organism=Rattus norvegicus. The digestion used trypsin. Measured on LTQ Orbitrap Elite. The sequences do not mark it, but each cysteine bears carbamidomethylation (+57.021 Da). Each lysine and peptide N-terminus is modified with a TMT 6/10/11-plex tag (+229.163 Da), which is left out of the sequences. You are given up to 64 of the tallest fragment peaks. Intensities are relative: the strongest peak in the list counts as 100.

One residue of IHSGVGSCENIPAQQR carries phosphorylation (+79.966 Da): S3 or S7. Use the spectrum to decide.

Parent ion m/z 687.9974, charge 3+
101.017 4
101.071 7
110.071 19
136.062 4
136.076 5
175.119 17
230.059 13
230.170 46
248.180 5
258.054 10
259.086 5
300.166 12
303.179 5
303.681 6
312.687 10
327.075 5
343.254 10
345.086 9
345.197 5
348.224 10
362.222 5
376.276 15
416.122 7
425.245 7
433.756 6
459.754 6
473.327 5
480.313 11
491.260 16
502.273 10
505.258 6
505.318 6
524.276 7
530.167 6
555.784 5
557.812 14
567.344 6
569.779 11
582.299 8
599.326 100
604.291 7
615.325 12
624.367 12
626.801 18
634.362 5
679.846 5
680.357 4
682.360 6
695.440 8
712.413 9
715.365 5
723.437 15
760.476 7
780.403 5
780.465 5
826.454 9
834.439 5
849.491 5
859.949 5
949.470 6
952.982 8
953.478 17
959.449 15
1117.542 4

S7 is the modified position, so the peptide reads IHSGVGS[Phospho]CENIPAQQR. A fit to b_4(2+) at 312.687, b_4 at 624.367 and b_5 at 723.437 is obtained with S7 and not with S3.

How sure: 0.99
Assignments: y_1 175.119, y_2 303.179, y_4 502.273, y_5 599.326, y_5(2+) 300.166, y_6 712.413, y_7 826.454, b_1 343.254, b_2 480.313, b_3 567.344, b_4 624.367, b_4(2+) 312.687, b_5 723.437, b_5(2+) 362.222, y_5-NH3 582.299, b_4-H2O(2+) 303.681, b_7-H3PO4(2+) 425.245, b_8-H3PO4(2+) 505.258, b_9-H3PO4(2+) 569.779, b_10-H3PO4(2+) 626.801, a_5 695.440, Q immonium 101.071, H immonium 110.071, intact tag 230.170